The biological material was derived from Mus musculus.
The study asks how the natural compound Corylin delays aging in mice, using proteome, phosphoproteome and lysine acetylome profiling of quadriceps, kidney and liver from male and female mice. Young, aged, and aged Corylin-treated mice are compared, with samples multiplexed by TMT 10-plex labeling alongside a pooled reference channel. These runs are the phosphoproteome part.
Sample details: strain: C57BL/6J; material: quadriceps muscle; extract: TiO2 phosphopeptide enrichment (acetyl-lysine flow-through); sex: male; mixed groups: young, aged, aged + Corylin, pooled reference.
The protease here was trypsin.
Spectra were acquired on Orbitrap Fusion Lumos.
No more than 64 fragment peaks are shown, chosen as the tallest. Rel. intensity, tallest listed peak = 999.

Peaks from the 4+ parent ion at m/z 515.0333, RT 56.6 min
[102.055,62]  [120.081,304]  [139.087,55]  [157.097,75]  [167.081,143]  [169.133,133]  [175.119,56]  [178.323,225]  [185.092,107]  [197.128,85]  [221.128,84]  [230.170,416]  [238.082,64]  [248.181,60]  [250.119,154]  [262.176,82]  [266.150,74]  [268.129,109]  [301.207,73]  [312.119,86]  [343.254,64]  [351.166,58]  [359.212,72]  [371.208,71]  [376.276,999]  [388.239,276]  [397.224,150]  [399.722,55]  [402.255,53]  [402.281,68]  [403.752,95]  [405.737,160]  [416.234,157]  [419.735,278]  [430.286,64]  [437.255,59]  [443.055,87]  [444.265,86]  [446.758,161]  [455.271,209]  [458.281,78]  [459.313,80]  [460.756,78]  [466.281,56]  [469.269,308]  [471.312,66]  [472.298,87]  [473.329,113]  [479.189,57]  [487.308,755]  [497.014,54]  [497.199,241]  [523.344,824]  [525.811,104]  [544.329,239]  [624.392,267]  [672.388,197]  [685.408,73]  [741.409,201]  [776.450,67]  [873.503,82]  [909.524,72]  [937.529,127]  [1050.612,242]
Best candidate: [+229.1629]-ASVGQS[+79.9663]PVLPSTTFK[+229.1629] [secure, 99%]
Calculated mass: 2056.1012 Da
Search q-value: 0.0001
Protein's organism: Mus musculus
Fragment annotation: 120.081 -> immonium F; 157.097 -> internal VG; 167.081 -> internal PS-H2O; 169.133 -> internal PV-CO; 185.092 -> internal PS; 197.128 -> internal PV; 230.170 -> tag ion; 262.176 -> y(2)^2; 301.207 -> b(1); 376.276 -> y(1); 388.239 -> b(2); 459.313 -> a(3); 487.308 -> b(3); 523.344 -> y(2); 544.329 -> b(4); 624.392 -> y(3); 672.388 -> b(5); 741.409 -> b(6)-H3PO4; 909.524 -> y(6); 937.529 -> b(8)-H3PO4; 1050.612 -> b(9)-H3PO4